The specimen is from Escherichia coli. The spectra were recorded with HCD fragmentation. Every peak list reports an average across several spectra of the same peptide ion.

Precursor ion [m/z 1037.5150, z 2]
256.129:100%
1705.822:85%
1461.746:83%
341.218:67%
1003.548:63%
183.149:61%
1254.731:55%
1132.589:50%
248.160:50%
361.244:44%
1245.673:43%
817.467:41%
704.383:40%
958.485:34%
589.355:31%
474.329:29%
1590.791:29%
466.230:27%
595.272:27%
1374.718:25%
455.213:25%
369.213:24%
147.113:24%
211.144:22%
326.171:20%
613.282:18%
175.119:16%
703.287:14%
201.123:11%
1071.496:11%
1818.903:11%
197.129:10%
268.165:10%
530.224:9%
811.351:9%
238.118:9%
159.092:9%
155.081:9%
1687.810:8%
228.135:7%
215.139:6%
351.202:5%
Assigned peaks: y1 +K = 147.11, y2 +T = 248.16, y3 +L = 361.24, y4 +I = 474.33, y5 +D = 589.36, y6 +D = 704.38, y7 +L = 817.47, y8 +W = 1003.55, y9 +E = 1132.59, y10 +L = 1245.67, y11 +E = 1374.72, y12 +S = 1461.75, y13 +E = 1590.79, y14 +N[Deamidated] = 1705.82, y15 +L = 1818.90, y16²⁺ +P = 958.49, b3 +TGP = 256.13, b4 +L = 369.21, b6 +N[Deamidated]E = 613.28, y14-H2O = 1687.81, b3-H2O = 238.12, b4-H2O = 351.20, b5-H2O = 466.23, b6-H2O = 595.27, b8-H2O = 811.35, a3 = 228.14, a4 = 341.22, GP internal = 155.08, PL-CO internal = 183.15, LT-H2O internal = 197.13, PL internal = 211.14, LT internal = 215.14, GPL internal = 268.17, PLN[Deamidated] internal = 326.17, PLN[Deamidated]E internal = 455.21, WLDD internal = 530.22, imm W = 159.09
Putative peptide: TGPLN[Deamidated]ESELEWLDDILTK
Posterior probability: 0.99
Close rivals: none
Modified residues: deamidation on N5
Elemental formula: C92H144N20O34
Calculated mass: 2073.0154 Da
Intensity explained: 92%
Protein's organism: Escherichia coli